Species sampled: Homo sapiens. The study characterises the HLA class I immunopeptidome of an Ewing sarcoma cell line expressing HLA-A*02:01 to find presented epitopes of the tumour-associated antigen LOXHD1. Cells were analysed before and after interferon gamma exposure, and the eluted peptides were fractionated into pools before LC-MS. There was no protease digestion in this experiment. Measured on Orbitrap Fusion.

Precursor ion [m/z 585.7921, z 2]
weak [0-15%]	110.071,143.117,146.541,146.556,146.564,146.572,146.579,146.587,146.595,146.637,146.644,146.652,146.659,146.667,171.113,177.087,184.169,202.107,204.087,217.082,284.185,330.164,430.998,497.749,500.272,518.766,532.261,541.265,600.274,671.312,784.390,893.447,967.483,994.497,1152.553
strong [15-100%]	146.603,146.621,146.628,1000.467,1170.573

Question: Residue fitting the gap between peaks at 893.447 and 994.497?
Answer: Subtraction gives 101.050, which matches the residue mass of threonine (T) (101.048).

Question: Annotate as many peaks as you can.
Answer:
- 177.087: y(2)+
- 600.274: y(6)+
- 671.312: y(7)+
- 784.390: y(8)+
- 1000.467: y(10)+
- 171.113: b(2)+
- 500.272: b(5)+
- 893.447: b(9)+
- 994.497: b(10)+
- 497.749: b(10)++
- 541.265: b(11)++
- 532.261: b(11)-H2O++
- 143.117: a(2)+
- 1170.573: parent+
- 330.164: internal SEL
- 110.071: immonium H

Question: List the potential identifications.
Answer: AVSELAGHQTSA
Conf.: 99%

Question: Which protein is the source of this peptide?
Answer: Large ribosomal subunit protein uL4 (RPL4, P36578), residues 53 to 64.

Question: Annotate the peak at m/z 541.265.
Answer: The ion b(11)++ gives the peak at m/z 541.265; it corresponds to the first 11 residues (AVSELAGHQTS), charge 2+.

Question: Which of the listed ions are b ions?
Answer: b2, b5, b9, b10 and b11.